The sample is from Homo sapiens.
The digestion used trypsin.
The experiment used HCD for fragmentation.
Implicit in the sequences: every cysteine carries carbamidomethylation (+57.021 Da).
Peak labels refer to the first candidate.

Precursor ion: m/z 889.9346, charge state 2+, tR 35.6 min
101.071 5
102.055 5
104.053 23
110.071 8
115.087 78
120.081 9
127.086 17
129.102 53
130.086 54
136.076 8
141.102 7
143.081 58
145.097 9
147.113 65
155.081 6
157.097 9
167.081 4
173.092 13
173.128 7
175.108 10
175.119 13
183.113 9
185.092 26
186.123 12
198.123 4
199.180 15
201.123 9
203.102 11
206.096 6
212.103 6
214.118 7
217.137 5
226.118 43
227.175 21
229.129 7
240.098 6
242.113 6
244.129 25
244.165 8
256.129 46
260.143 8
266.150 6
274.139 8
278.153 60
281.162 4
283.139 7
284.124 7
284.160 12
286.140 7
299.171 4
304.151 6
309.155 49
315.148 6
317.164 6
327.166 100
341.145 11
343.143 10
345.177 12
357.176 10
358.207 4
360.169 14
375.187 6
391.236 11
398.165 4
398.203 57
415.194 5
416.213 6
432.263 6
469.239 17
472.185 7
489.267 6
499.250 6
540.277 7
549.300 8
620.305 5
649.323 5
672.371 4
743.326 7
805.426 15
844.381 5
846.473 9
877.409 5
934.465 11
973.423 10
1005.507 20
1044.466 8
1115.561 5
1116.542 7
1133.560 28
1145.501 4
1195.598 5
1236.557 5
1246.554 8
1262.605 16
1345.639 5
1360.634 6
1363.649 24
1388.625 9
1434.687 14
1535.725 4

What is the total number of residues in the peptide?
The peptide has 15 residues.

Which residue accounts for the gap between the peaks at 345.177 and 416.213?
The spacing comes out at 71.036. That corresponds to alanine (A), residue mass 71.037.

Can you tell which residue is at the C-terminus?
Lysine, K.

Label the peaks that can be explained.
Q immonium at 101.071, E immonium at 102.055, M immonium at 104.053, a1 at 115.087, y1-18 at 129.102, y1-17 at 130.086, b1 at 143.081, internal-TA-28 at 145.097, y1 at 147.113, internal-TA-18 at 155.081, internal-TA at 173.092, internal-TT-28 at 175.108, internal-TT-18 at 185.092, internal-TT at 203.102, b2-18 at 226.118, b2 at 244.129, internal-TTA-18 at 256.129, y2-18 at 260.143, internal-TTA at 274.139, y2 at 278.153, b3-18 at 327.166, b3 at 345.177, internal-TTAT at 375.187, y3 at 391.236, b4-18 at 398.203, internal-ERE at 415.194, b4 at 416.213, b5-18 at 499.250, y5 at 649.323, y6 at 805.426, y7 at 934.465, y8 at 1005.507, y9-17 at 1116.542, y9 at 1133.560, y10 at 1262.605, y11-18 at 1345.639, a12 at 1360.634, y11 at 1363.649, b12 at 1388.625, y12 at 1434.687, y13 at 1535.725

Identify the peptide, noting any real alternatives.
1) [Carbamyl]-VTTATEQAEREEIMK (prob. 99%)

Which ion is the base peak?
At m/z 327.166: b3-18, corresponding to the first 3 residues (VTT), charge 1+ after loss of water.

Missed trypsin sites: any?
The sequence shows 1: after R10.

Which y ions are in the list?
y1, y2, y3, y5, y6, y7, y8, y9, y10, y11, y12 and y13.